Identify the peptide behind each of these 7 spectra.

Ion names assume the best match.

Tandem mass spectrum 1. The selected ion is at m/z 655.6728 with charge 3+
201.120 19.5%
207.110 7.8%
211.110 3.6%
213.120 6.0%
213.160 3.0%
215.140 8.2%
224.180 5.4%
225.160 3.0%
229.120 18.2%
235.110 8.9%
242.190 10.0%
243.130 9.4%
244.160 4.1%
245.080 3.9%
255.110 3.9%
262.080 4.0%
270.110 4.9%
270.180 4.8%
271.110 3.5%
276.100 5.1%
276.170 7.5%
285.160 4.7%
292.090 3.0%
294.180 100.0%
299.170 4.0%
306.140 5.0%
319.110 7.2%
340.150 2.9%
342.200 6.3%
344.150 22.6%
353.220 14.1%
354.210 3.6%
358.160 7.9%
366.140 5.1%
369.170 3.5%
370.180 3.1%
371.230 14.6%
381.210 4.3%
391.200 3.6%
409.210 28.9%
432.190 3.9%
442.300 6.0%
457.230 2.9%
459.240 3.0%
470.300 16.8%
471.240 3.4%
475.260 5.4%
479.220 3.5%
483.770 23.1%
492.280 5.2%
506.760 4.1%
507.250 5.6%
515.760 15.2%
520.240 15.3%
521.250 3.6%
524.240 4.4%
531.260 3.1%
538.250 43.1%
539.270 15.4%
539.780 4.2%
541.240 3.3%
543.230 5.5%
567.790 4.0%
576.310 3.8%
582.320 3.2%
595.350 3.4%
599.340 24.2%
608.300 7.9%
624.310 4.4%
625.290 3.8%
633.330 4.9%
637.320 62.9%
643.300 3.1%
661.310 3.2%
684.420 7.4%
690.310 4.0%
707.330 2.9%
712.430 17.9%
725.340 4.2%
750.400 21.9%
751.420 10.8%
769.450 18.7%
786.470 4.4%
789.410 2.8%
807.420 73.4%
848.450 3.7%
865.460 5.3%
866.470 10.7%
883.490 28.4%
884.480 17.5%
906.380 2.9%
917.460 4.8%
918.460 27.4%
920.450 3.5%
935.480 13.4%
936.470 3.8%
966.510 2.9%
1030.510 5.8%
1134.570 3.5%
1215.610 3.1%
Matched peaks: 294.180 y2; 409.210 y3; 538.250 y4; 637.320 y5; 750.400 y6; 807.420 y7; 935.480 y8; 242.190 b2; 371.230 b3; 470.300 b4; 599.340 b5; 712.430 b6; 769.450 b7; 883.490 b8; 1030.510 b9; 515.760 b9++; 1215.610 b11; 608.300 b11++; 276.170 y2-H2O; 391.200 y3-H2O; 520.240 y4-H2O; 789.410 y7-H2O; 917.460 y8-H2O; 918.460 y8-NH3; 459.240 y8-H2O++; 224.180 b2-H2O; 225.160 b2-NH3; 353.220 b3-H2O; 582.320 b5-NH3; 751.420 b7-H2O; 866.470 b8-NH3; 506.760 b9-H2O++; 507.250 b9-NH3++; 442.300 a4; 211.110 int(EV-H2O); 213.160 int(LV); 229.120 int(EV); 270.180 int(GLV); 276.100 int(M[+15.9949]Q); 299.170 int(QGL); 319.110 int(GNM[+15.9949]); 340.150 int(EVE-H2O); 342.200 int(LEV); 358.160 int(EVE); 432.190 int(LGNM[+15.9949]); 457.230 int(LVED)
Hits: {"KLEVELGNM[+15.9949]QGLVEDFK": "99%"}
Chemical formula: C86H141N21O29S
Bonds covered: 14 of 16
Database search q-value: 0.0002
Protein match: Keratin, type II cytoskeletal 8 (Krt8, Q10758)

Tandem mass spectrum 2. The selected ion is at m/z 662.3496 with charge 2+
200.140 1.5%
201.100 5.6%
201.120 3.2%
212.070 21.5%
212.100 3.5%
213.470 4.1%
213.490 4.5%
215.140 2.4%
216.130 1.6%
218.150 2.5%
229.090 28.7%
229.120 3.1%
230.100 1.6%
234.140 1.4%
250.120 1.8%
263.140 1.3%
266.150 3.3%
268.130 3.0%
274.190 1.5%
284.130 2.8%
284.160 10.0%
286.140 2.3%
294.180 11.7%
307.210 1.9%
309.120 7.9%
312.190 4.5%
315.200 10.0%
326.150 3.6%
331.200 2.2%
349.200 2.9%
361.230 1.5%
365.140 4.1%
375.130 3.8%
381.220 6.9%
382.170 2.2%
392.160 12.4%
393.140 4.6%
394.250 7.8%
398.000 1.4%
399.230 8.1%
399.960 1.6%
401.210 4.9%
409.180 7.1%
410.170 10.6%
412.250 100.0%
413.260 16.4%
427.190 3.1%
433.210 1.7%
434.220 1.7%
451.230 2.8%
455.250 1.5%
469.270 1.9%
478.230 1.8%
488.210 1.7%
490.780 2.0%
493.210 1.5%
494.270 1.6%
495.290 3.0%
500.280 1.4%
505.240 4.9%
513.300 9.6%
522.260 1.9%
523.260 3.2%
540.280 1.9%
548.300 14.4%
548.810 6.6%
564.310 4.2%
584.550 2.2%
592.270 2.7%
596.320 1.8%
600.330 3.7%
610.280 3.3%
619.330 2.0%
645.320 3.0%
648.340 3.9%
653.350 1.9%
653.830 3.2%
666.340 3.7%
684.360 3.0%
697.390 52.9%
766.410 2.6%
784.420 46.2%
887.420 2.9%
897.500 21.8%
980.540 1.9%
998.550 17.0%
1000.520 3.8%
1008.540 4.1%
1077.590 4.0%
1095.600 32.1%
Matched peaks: 218.150 y2; 315.200 y3; 412.250 y4; 513.300 y5; 600.330 y6; 697.390 y7; 349.200 y7++; 784.420 y8; 897.500 y9; 998.550 y10; 1095.600 y11; 548.300 y11++; 229.090 b2; 326.150 b3; 427.190 b4; 540.280 b5; 200.140 y2-H2O; 201.120 y2-NH3; 495.290 y5-H2O; 766.410 y8-H2O; 980.540 y10-H2O; 490.780 y10-H2O++; 1077.590 y11-H2O; 596.320 y12-H2O++; 212.070 b2-NH3; 309.120 b3-NH3; 409.180 b4-H2O; 410.170 b4-NH3; 522.260 b5-H2O; 523.260 b5-NH3; 610.280 b6-NH3; 201.100 a2; 653.350 precursor-H2O++; 653.830 precursor-NH3++; 212.100 int(NP); 215.140 int(TL); 266.150 int(PPA); 268.130 int(PST-H2O); 286.140 int(PST); 294.180 int(PTL-H2O); 312.190 int(PTL)
Hits: {"NNPTLSPSTPPAK": "99%"}
Chemical formula: C57H94N16O20
Bonds covered: 10 of 12
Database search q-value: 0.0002
Protein match: Myb-binding protein 1A (Mybbp1a, O35821)

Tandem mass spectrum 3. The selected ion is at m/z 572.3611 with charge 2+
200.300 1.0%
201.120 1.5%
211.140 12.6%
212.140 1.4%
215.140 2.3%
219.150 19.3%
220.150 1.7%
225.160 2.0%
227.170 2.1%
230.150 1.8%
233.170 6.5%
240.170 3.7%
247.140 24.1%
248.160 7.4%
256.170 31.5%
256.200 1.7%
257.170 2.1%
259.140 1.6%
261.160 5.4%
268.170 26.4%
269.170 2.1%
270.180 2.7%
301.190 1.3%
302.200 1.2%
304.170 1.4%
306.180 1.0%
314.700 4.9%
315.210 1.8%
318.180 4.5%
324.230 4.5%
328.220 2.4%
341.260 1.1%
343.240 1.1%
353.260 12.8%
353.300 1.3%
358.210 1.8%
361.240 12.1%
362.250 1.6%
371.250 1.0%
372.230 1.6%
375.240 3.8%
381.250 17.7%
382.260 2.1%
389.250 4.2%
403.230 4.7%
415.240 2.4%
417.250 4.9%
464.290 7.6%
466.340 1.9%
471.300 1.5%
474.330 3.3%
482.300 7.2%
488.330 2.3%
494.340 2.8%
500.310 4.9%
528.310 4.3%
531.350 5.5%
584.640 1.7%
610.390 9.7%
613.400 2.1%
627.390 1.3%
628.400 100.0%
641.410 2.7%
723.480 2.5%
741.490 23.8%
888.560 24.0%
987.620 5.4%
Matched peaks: 248.160 y2; 361.240 y3; 474.330 y4; 531.350 y5; 628.400 y6; 314.700 y6++; 741.490 y7; 371.250 y7++; 888.560 y8; 987.620 y9; 256.170 b3; 403.230 b4; 230.150 y2-H2O; 343.240 y3-H2O; 257.170 y5-H2O++; 610.390 y6-H2O; 723.480 y7-H2O; 375.240 a4; 215.140 int(LT); 261.160 int(FL); 328.220 int(LLT); 358.210 int(FLP); 381.250 int(LPGL); 482.300 int(PGLLT)
Hits: {"GVVFLPGLLTK": "99%"}
Chemical formula: C56H94N12O13
Bonds covered: 8 of 10
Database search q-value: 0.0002
Protein match: Liver carboxylesterase 1F (Ces1f, Q64573)

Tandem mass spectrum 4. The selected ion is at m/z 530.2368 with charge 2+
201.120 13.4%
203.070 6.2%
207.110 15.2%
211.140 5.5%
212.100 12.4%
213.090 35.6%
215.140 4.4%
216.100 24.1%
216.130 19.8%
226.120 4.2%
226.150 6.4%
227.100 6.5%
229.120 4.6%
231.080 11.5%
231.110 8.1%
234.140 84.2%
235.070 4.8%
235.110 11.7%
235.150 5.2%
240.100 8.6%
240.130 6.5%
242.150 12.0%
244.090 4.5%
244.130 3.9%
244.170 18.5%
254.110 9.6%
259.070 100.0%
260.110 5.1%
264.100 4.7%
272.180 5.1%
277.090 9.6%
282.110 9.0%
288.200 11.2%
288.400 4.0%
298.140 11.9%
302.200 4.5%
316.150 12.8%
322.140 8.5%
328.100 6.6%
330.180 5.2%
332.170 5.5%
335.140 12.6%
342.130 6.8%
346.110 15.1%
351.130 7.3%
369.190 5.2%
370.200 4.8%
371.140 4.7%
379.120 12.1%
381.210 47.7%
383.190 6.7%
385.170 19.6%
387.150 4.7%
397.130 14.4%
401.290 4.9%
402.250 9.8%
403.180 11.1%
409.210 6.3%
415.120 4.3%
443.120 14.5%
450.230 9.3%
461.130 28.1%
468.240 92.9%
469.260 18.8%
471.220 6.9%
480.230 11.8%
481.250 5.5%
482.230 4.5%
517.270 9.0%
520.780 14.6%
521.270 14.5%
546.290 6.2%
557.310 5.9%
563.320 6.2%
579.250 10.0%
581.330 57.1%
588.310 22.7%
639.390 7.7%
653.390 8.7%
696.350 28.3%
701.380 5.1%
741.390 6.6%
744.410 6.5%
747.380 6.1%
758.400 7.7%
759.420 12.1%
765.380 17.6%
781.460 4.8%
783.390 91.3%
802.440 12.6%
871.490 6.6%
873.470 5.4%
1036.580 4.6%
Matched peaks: 381.210 y3; 468.240 y4; 581.330 y5; 696.350 y6; 783.390 y7; 277.090 b2; 216.130 y2-H2O; 450.230 y4-H2O; 563.320 y5-H2O; 765.380 y7-H2O; 383.190 y7-H2O++; 259.070 b2-H2O; 346.110 b3-H2O; 461.130 b4-H2O; 298.140 int(SDL-H2O); 316.150 int(SDL); 322.140 int(SFS); 403.180 int(SDLS)
Hits: {"EM[+15.9949]SDLSFSK": "99%"}
Chemical formula: C44H70N10O18S
Bonds covered: 5 of 8
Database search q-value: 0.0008
Protein match: Beta-2-microglobulin (B2m, P07151)

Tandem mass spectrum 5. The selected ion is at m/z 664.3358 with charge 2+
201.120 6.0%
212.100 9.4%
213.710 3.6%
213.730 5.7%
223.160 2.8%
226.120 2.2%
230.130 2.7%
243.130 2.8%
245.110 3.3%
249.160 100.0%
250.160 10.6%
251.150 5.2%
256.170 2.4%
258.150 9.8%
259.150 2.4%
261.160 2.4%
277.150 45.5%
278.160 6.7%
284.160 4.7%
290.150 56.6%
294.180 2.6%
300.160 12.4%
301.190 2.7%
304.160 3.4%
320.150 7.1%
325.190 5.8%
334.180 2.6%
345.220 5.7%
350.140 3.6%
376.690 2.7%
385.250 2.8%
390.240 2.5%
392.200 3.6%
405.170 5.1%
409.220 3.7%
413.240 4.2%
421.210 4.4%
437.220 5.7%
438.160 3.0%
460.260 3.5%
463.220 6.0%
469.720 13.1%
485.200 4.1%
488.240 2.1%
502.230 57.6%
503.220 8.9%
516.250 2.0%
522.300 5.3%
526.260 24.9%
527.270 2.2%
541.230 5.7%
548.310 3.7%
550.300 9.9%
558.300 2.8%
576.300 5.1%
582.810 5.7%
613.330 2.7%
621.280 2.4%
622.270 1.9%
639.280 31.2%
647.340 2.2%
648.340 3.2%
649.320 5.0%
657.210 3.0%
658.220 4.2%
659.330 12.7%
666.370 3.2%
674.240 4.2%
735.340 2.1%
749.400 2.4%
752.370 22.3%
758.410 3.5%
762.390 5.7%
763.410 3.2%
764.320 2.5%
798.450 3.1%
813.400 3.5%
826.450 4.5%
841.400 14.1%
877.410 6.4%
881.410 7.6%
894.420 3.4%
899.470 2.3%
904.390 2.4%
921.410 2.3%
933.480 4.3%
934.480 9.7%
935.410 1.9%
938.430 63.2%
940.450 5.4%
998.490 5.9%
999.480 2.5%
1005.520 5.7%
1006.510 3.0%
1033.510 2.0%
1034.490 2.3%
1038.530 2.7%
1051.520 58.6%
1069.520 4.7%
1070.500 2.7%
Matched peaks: 290.150 y2; 405.170 y3; 502.230 y4; 639.280 y5; 320.150 y5++; 752.370 y6; 376.690 y6++; 881.410 y7; 938.430 y8; 469.720 y8++; 1051.520 y9; 526.260 y9++; 582.810 y10++; 277.150 b2; 390.240 b3; 576.300 b5; 826.450 b7; 1038.530 b9; 485.200 y4-NH3; 621.280 y5-H2O; 622.270 y5-NH3; 735.340 y6-NH3; 921.410 y8-NH3; 1033.510 y9-H2O; 1034.490 y9-NH3; 558.300 b5-H2O; 249.160 a2; 548.310 a5; 798.450 a7; 251.150 int(LH); 413.240 int(IIGE)
Hits: {"YIIGELHPDDR": "99%"}
Chemical formula: C59H90N16O19
Bonds covered: 9 of 10
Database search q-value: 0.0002

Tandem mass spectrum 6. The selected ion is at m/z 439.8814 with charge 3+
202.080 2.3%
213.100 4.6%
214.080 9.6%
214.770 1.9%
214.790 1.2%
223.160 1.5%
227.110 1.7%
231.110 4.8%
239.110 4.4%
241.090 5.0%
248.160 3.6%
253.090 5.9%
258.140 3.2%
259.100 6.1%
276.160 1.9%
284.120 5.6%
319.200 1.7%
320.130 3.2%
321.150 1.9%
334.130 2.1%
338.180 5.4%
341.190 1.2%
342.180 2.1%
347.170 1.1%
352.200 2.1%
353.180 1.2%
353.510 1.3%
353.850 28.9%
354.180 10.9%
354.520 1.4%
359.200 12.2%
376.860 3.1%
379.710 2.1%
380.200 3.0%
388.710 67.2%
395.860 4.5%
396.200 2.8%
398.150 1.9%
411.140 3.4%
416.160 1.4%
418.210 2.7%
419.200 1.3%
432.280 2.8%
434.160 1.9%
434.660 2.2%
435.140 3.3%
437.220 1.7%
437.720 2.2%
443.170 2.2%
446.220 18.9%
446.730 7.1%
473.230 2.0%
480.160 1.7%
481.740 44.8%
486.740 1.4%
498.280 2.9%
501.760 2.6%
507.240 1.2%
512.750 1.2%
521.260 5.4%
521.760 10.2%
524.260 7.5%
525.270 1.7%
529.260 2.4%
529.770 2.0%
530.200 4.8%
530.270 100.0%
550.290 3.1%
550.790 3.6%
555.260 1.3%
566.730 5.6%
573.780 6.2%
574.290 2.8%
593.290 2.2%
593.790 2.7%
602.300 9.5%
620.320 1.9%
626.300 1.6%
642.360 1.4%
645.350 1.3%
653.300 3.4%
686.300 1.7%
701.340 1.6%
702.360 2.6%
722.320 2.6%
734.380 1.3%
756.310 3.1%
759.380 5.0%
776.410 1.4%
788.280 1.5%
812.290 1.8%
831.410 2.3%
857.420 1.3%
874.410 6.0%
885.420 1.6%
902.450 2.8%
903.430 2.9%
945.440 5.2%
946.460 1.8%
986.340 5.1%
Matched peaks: 359.200 y3; 776.410 y7; 388.710 y7++; 446.220 y8++; 481.740 y9++; 530.270 y10++; 573.780 y11++; 602.300 y12++; 259.100 b4; 341.190 y3-H2O; 342.180 y3-NH3; 498.280 y4-NH3; 645.350 y5-NH3; 702.360 y6-NH3; 759.380 y7-NH3; 379.710 y7-H2O++; 380.200 y7-NH3++; 874.410 y8-NH3; 437.220 y8-H2O++; 945.440 y9-NH3; 473.230 y9-NH3++; 521.260 y10-H2O++; 521.760 y10-NH3++; 593.290 y12-H2O++; 593.790 y12-NH3++; 241.090 b4-H2O; 202.080 int(GGS); 284.120 int(PAD)
Hits: {"GGGSPADGGFRPSR": "99%"}
Chemical formula: C54H84N20O19
Bonds covered: 7 of 13
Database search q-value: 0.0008
Protein match: NAD kinase 2, mitochondrial (Nadk2, Q1HCL7)

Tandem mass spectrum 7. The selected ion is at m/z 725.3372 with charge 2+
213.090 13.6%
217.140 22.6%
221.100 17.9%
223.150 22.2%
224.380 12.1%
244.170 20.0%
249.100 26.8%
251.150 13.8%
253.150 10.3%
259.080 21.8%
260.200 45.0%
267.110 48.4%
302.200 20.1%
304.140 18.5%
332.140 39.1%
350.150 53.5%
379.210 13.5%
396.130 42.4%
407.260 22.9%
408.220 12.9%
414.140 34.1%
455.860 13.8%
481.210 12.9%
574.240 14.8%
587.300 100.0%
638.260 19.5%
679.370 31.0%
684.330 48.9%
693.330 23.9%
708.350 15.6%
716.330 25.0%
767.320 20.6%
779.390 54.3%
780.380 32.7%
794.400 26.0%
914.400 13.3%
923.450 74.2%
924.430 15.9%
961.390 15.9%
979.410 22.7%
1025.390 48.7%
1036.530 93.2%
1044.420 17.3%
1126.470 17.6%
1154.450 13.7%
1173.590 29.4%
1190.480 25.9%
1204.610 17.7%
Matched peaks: 260.200 y2; 407.260 y3; 679.370 y6; 794.400 y7; 923.450 y8; 1036.530 y9; 1173.590 y10; 587.300 y10++; 414.140 b3; 1190.480 b10; 396.130 b3-H2O; 638.260 b5-H2O; 979.410 b9-CH4SO; 1025.390 b9-H2O; 716.330 precursor-H2O++; 251.150 int(HL)
Hits: {"EM[+15.9949]HLEDSANFIK": "99%"}
Chemical formula: C62H96N16O22S
Bonds covered: 7 of 11
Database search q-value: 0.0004

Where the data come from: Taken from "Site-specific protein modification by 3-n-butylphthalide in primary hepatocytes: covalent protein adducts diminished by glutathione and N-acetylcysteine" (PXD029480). Organism: Rattus norvegicus. The study compares the hepatotoxicity of 3-n-butylphthalide and its major metabolites in primary human and rat hepatocytes, and maps covalent protein adducts formed by the reactive metabolite 3-OH-NBP. It also tests whether glutathione or N-acetylcysteine reduces these adducts. The single deposited run appears to be a control sample from rat hepatocytes. Proteins were cut into peptides with trypsin. Spectrometer: Q Exactive HF-X.